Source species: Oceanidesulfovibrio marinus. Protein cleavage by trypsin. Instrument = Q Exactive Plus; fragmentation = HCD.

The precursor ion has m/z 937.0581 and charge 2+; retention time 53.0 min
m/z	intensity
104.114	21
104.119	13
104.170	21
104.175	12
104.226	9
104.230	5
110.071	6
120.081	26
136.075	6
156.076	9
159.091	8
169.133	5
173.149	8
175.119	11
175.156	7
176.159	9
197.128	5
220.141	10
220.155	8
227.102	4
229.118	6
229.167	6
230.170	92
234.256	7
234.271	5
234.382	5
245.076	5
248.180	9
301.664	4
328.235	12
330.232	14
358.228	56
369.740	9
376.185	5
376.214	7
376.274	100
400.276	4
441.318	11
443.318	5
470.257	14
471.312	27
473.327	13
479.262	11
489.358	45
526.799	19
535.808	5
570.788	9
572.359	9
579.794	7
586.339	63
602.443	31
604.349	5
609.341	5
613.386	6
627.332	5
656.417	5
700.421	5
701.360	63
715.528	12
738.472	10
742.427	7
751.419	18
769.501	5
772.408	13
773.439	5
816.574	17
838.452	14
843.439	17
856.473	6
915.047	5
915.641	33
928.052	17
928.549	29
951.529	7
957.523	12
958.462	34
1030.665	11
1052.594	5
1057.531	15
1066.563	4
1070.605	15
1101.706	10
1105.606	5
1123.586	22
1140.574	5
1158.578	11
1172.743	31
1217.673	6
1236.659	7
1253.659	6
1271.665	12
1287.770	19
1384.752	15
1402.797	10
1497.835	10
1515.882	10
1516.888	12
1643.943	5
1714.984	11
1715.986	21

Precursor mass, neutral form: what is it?
It comes to 1872.102 Da, via (m/z − 1.00728) × 2.

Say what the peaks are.
229.118 -> internal-LD | 230.170 -> intact tag | 330.232 -> a1 | 358.228 -> b1 | 376.274 -> y1 | 443.318 -> a2 | 471.312 -> b2 | 489.358 -> y2 | 586.339 -> b3 | 602.443 -> y3 | 701.360 -> b4 | 715.528 -> y4 | 772.408 -> b5 | 816.574 -> y5 | 843.439 -> b6 | 915.641 -> y6 | 928.052 -> precursor-H2O++ | 928.549 -> precursor-NH3++ | 958.462 -> b7 | 1030.665 -> y7 | 1057.531 -> b8 | 1101.706 -> y8 | 1140.574 -> b9-H2O | 1158.578 -> b9 | 1172.743 -> y9 | 1253.659 -> b10-H2O | 1271.665 -> b10 | 1287.770 -> y10 | 1384.752 -> b11 | 1402.797 -> y11 | 1497.835 -> b12 | 1515.882 -> y12 | 1516.888 -> y12 13C

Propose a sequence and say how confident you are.
(tmt)-QLDDAADVTLLLK(tmt) [99%]

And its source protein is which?
CoA-disulfide reductase (E8L03_02275, A0ABX6NE03), residues 21 to 33; it is shared, with other genes numbering 1.

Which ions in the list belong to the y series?
y1, y2, y3, y4, y5, y6, y7, y8, y9, y10, y11 and y12.